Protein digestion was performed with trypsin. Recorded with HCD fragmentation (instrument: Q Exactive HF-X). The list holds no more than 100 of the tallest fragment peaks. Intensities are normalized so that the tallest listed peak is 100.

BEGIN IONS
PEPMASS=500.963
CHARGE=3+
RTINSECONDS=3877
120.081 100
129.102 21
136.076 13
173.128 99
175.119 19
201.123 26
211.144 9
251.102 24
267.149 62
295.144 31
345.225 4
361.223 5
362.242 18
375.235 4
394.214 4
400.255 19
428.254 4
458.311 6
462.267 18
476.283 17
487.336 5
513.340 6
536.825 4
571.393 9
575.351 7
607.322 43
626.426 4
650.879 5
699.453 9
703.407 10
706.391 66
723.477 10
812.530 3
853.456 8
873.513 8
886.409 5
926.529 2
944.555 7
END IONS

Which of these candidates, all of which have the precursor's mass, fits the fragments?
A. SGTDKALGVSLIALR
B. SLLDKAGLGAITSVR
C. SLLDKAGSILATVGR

The answer is B. Matches (b and y ions) = 1 for A, 12 for B and 6 for C.

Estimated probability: 0.99
Fragment ions:
* 173.13 = a2
* 175.12 = y1
* 201.12 = b2
* 361.22 = y3
* 428.25 = b9(2+)
* 462.27 = y4
* 536.83 = y11(2+)
* 575.35 = y5
* 650.88 = y13(2+)
* 703.41 = y7
* 873.51 = y9
* 926.53 = b10
* 944.56 = y10
Likely co-fragmented peptide: FFVMTSLR/2 at m/z 500.77, with b2 295.14, y3 375.24, b3 394.21, y4 476.28, y5 607.32, y6 706.39, y7 853.46